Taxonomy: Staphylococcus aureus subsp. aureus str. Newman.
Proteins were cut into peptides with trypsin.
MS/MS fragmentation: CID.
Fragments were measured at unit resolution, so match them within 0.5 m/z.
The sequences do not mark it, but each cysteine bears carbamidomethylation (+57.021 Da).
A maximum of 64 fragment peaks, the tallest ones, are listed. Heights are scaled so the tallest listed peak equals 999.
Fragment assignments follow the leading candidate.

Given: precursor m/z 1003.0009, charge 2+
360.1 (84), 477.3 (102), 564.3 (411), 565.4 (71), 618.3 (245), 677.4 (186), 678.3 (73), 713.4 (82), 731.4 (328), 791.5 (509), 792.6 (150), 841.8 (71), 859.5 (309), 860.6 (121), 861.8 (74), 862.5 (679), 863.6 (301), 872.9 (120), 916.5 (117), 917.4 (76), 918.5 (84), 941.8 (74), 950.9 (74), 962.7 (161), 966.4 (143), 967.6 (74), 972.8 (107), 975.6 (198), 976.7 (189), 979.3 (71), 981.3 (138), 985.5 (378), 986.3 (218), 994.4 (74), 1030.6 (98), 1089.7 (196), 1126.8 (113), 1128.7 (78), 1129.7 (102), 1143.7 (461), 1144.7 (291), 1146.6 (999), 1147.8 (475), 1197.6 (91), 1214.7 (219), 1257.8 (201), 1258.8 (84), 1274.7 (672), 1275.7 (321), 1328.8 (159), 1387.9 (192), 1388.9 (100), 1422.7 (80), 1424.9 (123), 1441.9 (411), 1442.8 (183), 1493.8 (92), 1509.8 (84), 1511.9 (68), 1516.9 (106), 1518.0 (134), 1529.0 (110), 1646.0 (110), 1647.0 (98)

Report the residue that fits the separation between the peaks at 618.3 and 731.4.
Subtraction gives 113.1, which matches the residue mass of leucine or isoleucine (L/I) (113.1).

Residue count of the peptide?
18 residues long.

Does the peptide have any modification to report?
Yes. On the peptide: oxidation on M1.

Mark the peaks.
y_4: 477.3
y_5 +S: 564.3
y_6 +L: 677.4
y_7 +N: 791.5
y_8 +A: 862.5
y_9 +I: 975.6
y_10 +N: 1089.7
y_11 +G: 1146.6
y_12 +Q: 1274.7
y_13 +I: 1387.9
y_14 +E: 1516.9
y_15 +E: 1646.0
y_16++ +V: 872.9
b_3 +M(ox)IV: 360.1
b_5 +EE: 618.3
b_6 +I: 731.4
b_7 +Q: 859.5
b_8 +G: 916.5
b_9 +N: 1030.6
b_10 +I: 1143.7
b_11 +A: 1214.7
b_12 +N: 1328.8
b_13 +L: 1441.9
y_11-H2O: 1128.7
y_12-NH3: 1257.8
b_6-H2O: 713.4
b_11-NH3: 1197.6
b_14-NH3: 1511.9
y_5 M+1: 565.4
y_6 M+1: 678.3
y_7 M+1: 792.6
b_7 M+1: 860.6
y_8 M+1: 863.6
b_8 M+1: 917.4
b_10 M+1: 1144.7
y_11 M+1: 1147.8
y_12-NH3 M+1: 1258.8
y_12 M+1: 1275.7
y_13 M+1: 1388.9
b_13 M+1: 1442.8
y_15 M+1: 1647.0

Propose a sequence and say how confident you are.
M(ox)IVEEIQGNIANLSNSEK
Reliability: 99%

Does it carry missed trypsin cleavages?
Missed cleavages: none.